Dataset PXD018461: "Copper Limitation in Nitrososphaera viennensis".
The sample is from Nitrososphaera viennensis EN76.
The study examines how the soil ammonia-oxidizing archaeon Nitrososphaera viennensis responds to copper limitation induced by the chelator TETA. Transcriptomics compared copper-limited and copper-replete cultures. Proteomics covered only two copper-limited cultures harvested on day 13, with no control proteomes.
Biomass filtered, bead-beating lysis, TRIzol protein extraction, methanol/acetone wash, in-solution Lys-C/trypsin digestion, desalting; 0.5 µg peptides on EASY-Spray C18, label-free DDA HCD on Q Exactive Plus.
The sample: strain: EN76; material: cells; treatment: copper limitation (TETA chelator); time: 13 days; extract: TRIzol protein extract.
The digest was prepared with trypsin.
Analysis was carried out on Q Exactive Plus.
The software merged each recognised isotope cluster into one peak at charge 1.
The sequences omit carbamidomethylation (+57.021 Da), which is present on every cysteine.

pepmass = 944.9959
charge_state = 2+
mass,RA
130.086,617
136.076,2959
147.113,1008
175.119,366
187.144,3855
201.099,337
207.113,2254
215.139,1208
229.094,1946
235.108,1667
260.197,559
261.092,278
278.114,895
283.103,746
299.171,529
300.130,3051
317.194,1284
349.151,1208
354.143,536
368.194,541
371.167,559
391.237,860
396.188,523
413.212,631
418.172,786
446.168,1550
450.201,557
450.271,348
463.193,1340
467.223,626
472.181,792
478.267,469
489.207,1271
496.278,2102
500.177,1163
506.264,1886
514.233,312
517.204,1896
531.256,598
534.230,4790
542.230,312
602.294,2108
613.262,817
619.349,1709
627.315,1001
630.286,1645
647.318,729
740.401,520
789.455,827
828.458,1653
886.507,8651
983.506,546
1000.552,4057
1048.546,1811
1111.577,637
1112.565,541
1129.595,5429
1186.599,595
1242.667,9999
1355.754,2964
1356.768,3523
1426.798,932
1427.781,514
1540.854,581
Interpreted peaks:
mz,ion
147.113,y1
260.197,y2
391.237,y3
506.264,y4
619.349,y5
789.455,y7
886.507,y8
1000.552,y9
1129.595,y10
1242.667,y11
1355.754,y12
1426.798,y13
1540.854,y14
235.108,b2
349.151,b3
463.193,b4
534.230,b5
647.318,b6
130.086,y1-17
1111.577,y10-18
1112.565,y10-17
446.168,b4-17
517.204,b5-17
630.286,b6-17
207.113,a2
201.099,int. NN-28
229.094,int. NN
278.114,int. YN
299.171,int. NAL
300.130,int. NNA
413.212,int. NNAL
496.278,int. PGLLD
627.315,int. PGLLDM
136.076,imm(Y)
1356.768,y12 isotope
Best hit: AYNNALLENPGLLDMIK (prob. 99%)
Elemental formula: C84H137N21O26S
Theoretical neutral mass: 1887.9764 Da
Mass error: +0.4 ppm
Cleavages seen: 14 of 16
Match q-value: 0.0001
Protein match: Ribonuclease H (rnhA, A0A060HFR3)
Species: Nitrososphaera viennensis